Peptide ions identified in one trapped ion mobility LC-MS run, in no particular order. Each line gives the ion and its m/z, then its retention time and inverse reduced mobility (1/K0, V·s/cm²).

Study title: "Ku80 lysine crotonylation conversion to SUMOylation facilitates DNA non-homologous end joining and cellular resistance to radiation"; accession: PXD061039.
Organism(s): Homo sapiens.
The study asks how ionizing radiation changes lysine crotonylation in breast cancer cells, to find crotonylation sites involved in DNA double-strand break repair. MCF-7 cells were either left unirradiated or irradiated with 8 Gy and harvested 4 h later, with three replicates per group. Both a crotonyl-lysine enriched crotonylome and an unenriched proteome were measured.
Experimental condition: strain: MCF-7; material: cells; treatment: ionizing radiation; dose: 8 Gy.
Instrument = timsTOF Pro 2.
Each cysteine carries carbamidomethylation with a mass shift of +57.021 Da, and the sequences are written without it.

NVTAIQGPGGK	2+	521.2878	17.4	0.840
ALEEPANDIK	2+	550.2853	16.4	0.886
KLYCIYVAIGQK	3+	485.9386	36.3	0.786
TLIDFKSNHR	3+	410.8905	15.6	0.755
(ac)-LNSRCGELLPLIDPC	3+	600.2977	47.9	0.887
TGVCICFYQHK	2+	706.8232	31.0	1.004
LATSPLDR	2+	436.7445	18.6	0.799
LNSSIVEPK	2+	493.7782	21.8	0.846
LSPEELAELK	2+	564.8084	32.2	0.941
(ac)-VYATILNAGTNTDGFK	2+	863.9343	30.1	1.110
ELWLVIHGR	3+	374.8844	40.3	0.743
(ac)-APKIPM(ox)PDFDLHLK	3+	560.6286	51.8	0.884
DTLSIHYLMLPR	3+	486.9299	47.6	0.818
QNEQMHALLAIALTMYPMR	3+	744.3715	59.5	0.903
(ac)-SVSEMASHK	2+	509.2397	15.0	0.859
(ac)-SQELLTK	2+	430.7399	19.9	0.810
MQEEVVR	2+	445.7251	15.3	0.825
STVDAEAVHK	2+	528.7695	11.2	0.863
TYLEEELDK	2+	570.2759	29.6	0.885
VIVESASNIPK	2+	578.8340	25.5	0.946
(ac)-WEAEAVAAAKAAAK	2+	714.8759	38.8	1.034
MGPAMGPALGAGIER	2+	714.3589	37.6	1.019
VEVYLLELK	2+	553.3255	49.7	0.889
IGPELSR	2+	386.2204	18.2	0.792
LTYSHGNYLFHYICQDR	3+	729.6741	36.5	0.961
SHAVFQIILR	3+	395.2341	40.5	0.790
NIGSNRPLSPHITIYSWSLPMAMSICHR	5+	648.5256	50.5	0.960
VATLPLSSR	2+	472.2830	29.4	0.832
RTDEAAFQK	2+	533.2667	11.3	0.854
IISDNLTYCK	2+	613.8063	26.9	0.927
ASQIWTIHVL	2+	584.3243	52.0	0.904
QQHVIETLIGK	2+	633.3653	29.7	0.948
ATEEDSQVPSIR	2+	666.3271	22.4	0.958
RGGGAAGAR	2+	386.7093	12.3	0.804
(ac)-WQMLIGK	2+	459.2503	33.2	0.866
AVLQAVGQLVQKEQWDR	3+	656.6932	43.5	0.924
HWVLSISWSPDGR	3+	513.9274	48.2	0.860
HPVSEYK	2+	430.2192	10.4	0.805
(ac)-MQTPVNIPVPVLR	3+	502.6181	43.1	0.854
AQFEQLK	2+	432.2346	20.4	0.791
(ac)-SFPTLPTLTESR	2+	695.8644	47.1	0.998
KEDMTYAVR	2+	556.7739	16.2	0.881
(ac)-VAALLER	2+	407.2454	28.3	0.811
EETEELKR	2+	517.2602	10.7	0.854
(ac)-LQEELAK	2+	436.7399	19.0	0.843
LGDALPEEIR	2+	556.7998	26.6	0.928
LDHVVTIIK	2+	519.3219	27.9	0.894
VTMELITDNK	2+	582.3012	28.7	0.916
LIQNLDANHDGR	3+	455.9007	17.9	0.795
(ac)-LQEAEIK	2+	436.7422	19.5	0.846
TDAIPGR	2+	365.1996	14.2	0.761
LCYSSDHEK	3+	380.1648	10.8	0.731
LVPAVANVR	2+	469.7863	22.6	0.846
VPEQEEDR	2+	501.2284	10.9	0.849
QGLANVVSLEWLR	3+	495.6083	47.9	0.782
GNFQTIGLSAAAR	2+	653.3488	34.0	0.966
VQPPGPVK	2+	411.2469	19.3	0.764
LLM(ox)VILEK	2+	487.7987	38.3	0.880
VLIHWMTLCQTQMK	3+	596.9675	43.9	0.843
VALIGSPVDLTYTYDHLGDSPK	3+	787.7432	50.8	1.066